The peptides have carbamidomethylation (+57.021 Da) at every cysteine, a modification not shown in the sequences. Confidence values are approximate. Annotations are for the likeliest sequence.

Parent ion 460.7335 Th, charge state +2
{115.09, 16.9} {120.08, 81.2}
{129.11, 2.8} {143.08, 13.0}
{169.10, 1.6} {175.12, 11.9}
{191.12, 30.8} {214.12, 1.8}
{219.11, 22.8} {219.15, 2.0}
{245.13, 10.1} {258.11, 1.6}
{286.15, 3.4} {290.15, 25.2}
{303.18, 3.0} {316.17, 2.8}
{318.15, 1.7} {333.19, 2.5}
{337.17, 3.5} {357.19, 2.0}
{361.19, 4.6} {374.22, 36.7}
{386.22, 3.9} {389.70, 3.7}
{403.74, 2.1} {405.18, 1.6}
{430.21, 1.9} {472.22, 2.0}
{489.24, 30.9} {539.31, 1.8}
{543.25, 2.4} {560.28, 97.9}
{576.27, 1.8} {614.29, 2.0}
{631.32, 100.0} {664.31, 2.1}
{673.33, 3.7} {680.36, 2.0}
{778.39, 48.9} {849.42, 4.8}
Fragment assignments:
| m/z | ion |
|---|---|
| 631.32 | y6 |
| 560.28 | y5 |
| 120.08 | Imm-F |
| 778.39 | y7 |
| 374.22 | y3 |
| 489.24 | y4 |
| 191.12 | int AF-CO |
| 290.15 | b3 |
| 219.11 | int AF |
| 115.09 | a2 |
| 143.08 | b2 |
| 175.12 | y1 |
| 849.42 | y8 |
| 361.19 | b4 |
| 389.70 | y7++ |
| 286.15 | y2-NH3 |
| 303.18 | y2 |
| 316.17 | y6++ |
| 333.19 | a4 |
| 543.25 | y5-NH3 |
| 472.22 | y4-NH3 |
| 614.29 | y6-NH3 |
| 357.19 | y3-NH3 |
| 258.11 | int AAD |
| 405.18 | int FAAD |
Proposed peptides:
1. AAFAADAQR - 0.99
PTMs: none
Molecular formula: C39H61N13O13
Calculated mass: 919.4512 Da
Precursor error: +1.4 ppm
Bonds covered: 8 of 8
Protein: Glucose-6-phosphate isomerase (pgi, Q2KCY8)
Taxon: Rhizobium etli
Neutral mass: 919.452 Da

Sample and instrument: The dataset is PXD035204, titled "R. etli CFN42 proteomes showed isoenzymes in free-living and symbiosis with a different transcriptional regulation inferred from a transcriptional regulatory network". The sample was sourced from Rhizobium etli CFN 42. Sample details: strain: CFN42; material: free-living cells; setting: free-living culture; time: 6 h growth; medium: minimal medium with ammonium chloride and succinate. For digestion, trypsin was used. Run on LTQ, fragmented with HCD.